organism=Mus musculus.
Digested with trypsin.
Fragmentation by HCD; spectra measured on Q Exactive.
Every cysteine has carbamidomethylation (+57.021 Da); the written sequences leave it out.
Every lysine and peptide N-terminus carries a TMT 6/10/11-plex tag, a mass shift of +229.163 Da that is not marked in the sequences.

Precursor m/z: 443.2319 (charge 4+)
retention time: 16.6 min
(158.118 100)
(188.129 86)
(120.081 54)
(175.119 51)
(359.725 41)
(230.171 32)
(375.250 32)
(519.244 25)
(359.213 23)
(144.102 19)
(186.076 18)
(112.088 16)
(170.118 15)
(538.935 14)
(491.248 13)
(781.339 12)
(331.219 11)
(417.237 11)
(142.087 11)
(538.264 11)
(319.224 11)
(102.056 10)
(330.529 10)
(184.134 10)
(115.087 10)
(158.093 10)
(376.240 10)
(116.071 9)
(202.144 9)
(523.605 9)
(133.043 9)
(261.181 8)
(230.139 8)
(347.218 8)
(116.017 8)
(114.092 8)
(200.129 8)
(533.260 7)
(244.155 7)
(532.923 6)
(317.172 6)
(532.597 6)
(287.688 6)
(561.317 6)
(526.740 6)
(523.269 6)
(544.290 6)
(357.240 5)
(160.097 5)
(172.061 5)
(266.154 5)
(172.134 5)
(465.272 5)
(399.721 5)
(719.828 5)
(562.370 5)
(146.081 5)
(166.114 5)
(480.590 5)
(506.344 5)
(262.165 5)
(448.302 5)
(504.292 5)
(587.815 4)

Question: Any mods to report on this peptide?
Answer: Negative.

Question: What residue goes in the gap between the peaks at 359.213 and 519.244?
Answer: That is a gap of 160.031, so it matches cysteine (C) with carbamidomethylation (residue mass 160.031).

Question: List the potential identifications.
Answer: ECFDRDGKER
Confidence: very high
Lower-ranked matches: n/a

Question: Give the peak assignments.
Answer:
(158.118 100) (unknown)
(188.129 86) (unknown)
(120.081 54) (imm F)
(175.119 51) (y1)
(359.725 41) (y4^2)
(230.171 32) (cleaved tag)
(375.250 32) (unknown)
(519.244 25) (b2)
(359.213 23) (b1)
(144.102 19) (unknown)
(186.076 18) (unknown)
(112.088 16) (imm R-17)
(170.118 15) (unknown)
(538.935 14) (unknown)
(491.248 13) (a2)
(781.339 12) (b4)
(331.219 11) (unknown)
(417.237 11) (y5^2)
(142.087 11) (unknown)
(538.264 11) (unknown)
(319.224 11) (unknown)
(102.056 10) (imm E)
(330.529 10) (y6^3)
(184.134 10) (unknown)
(115.087 10) (unknown)
(158.093 10) (y1-17)
(376.240 10) (unknown)
(116.071 9) (unknown)
(202.144 9) (unknown)
(523.605 9) (unknown)
(133.043 9) (imm C(cam))
(261.181 8) (unknown)
(230.139 8) (unknown)
(347.218 8) (unknown)
(116.017 8) (unknown)
(114.092 8) (unknown)
(200.129 8) (unknown)
(533.260 7) (unknown)
(244.155 7) (unknown)
(532.923 6) (unknown)
(317.172 6) (unknown)
(532.597 6) (b9^3)
(287.688 6) (unknown)
(561.317 6) (unknown)
(526.740 6) (b6^2)
(523.269 6) (unknown)
(544.290 6) (y7-17^2)
(357.240 5) (unknown)
(160.097 5) (unknown)
(172.061 5) (unknown)
(266.154 5) (unknown)
(172.134 5) (unknown)
(465.272 5) (unknown)
(399.721 5) (unknown)
(719.828 5) (unknown)
(562.370 5) (unknown)
(146.081 5) (unknown)
(166.114 5) (unknown)
(480.590 5) (unknown)
(506.344 5) (unknown)
(262.165 5) (unknown)
(448.302 5) (unknown)
(504.292 5) (unknown)
(587.815 4) (unknown)

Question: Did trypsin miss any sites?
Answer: 2 skipped, after R5 and K8.